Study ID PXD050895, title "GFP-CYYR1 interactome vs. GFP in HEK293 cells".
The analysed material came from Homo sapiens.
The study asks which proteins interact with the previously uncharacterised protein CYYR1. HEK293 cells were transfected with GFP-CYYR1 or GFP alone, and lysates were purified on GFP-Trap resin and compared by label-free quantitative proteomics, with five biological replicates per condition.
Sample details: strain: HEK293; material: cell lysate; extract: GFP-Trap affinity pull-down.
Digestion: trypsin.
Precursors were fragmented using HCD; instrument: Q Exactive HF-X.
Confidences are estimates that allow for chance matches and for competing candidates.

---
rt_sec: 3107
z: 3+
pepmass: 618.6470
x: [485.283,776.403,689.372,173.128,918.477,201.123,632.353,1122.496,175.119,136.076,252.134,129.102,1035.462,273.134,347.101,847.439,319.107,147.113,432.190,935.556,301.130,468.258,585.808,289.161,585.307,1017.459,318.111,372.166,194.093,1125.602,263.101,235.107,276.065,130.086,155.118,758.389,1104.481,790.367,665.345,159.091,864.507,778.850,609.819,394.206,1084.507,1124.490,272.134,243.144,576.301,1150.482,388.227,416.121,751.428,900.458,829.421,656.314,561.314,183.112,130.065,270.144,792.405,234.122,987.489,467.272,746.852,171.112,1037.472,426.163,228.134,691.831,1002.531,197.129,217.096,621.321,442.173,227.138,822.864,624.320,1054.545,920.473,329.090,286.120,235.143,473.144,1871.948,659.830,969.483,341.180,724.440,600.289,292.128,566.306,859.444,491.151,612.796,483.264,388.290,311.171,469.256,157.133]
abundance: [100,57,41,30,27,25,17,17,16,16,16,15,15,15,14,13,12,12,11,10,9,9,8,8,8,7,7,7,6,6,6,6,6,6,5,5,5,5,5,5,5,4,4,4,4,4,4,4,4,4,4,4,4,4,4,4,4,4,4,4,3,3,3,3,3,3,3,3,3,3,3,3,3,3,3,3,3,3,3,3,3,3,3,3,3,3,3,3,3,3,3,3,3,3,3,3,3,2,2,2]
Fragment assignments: 147.113 y1; 388.290 y3; 1002.531 y8; 665.345 y11²⁺; 263.101 b2; 426.163 b3; 129.102 y1-H2O; 130.086 y1-NH3; 621.321 y10-NH3²⁺; 235.107 a2; 136.076 imm. Y
Peptide matches: {"FDYVAQQEQELDIKK": "very likely"}
Modified residues: none | Bond coverage: 6 of 14 | Protein: SH2/SH3 adapter protein NCK1 (NCK1, P16333) | Residues the ladder does not order: F1-D2, A5-Q7, E8-D12, I13-K14